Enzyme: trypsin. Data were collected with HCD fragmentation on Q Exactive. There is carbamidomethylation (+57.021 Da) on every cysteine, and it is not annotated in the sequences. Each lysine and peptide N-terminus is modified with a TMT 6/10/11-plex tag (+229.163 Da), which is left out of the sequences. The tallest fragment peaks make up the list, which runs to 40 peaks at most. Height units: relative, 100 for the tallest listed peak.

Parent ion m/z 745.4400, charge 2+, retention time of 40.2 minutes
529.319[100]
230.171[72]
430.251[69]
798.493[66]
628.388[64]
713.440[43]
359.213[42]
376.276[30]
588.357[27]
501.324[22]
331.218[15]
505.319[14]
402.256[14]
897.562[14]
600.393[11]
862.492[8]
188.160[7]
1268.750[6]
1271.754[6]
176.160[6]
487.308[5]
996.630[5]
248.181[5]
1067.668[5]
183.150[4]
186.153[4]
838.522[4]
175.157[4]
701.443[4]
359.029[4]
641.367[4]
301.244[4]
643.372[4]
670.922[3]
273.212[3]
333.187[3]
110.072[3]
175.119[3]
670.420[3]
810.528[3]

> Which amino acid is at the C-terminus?
Lysine, i.e. K.

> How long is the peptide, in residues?
It contains 9 residues.

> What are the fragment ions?
376.28: y1
505.32: y2
862.49: y5
359.21: b1
430.25: b2
529.32: b3
628.39: b4
838.52: b6
487.31: y2-H2O
588.36: y3-CH4SO
701.44: y4-CH4SO
798.49: y5-CH4SO
897.56: y6-CH4SO
996.63: y7-CH4SO
1067.67: y8-CH4SO
331.22: a1
402.26: a2
501.32: a3
600.39: a4
810.53: a6
713.44: precursor-CH4SO^2
230.17: whole tag

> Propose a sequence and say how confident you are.
- EAVVPIM(ox)EK: firm

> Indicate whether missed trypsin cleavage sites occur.
Missed sites: 0.